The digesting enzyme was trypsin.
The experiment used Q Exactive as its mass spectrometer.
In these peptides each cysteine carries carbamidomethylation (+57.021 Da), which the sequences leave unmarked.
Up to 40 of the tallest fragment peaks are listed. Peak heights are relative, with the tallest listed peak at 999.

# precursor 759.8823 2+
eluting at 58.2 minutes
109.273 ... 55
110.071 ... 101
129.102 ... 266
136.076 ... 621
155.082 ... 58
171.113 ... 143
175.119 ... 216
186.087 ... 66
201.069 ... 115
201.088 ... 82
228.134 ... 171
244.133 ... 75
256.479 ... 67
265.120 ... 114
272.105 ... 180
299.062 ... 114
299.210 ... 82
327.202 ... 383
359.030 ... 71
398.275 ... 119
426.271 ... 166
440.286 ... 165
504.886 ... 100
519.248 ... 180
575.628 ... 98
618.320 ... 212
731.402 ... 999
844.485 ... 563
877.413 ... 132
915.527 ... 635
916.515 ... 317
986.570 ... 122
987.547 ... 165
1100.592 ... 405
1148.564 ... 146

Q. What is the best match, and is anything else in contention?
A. MSAENAAILVQSER
ID confidence: very strong, 99%

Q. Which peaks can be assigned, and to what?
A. 175.119 (y1), 186.087 (internal NA), 201.069 (b2-H2O), 201.088 (internal AE), 228.134 (internal VQ), 272.105 (b3-H2O), 519.248 (y4), 618.320 (y5), 731.402 (y6), 844.485 (y7), 915.527 (y8), 986.570 (y9), 1100.592 (y10)